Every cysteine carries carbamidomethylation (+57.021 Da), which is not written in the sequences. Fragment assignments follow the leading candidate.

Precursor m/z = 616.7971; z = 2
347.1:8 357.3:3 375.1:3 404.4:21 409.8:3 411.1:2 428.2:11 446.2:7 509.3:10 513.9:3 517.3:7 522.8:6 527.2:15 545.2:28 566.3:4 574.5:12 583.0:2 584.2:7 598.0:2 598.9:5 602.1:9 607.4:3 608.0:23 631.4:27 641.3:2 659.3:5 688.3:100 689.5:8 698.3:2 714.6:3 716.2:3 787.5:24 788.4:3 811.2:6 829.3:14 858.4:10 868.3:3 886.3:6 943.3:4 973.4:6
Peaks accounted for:
347.1,y3 +GN[Deamidated]R
404.4,y4 +G
574.5,y6 +GL
631.4,y7 +G
688.3,y8 +G
787.5,y9 +V
858.4,y10 +A
973.4,y11 +D
522.8,y12 2+ +A
375.1,b4
446.2,b5 +A
545.2,b6 +V
602.1,b7 +G
659.3,b8 +G
716.2,b9 +G
829.3,b10 +L
886.3,b11 +G
943.3,b12 +G
357.3,b4-H2O
428.2,b5-H2O
527.2,b6-H2O
584.2,b7-H2O
641.3,b8-H2O
698.3,b9-H2O
811.2,b10-H2O
868.3,b11-H2O
608.0,prec-H2O 2+
788.4,y9 13C
Suggested sequence: STADAVGGGLGGN[Deamidated]R (0.95)
Modifications: deamidation on N13; Elemental formula: C48H81N17O21; Monoisotopic mass: 1231.5793 Da; Mass error: +0.3 ppm; Cleavages seen: 11 of 13; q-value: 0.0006; Source protein: Uncharacterized protein (NPIL_72661, A0A8X6MMH5); Order not fixed by the main ion series: S1-T2, N13-R14

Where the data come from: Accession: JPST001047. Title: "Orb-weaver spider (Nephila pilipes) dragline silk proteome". The sample was obtained from Nephila pilipes. The sample: material: dragline silk. Digestion protease: trypsin. Data were collected on LTQ Orbitrap. Low-resolution MS/MS; allow 0.5 m/z on fragment masses.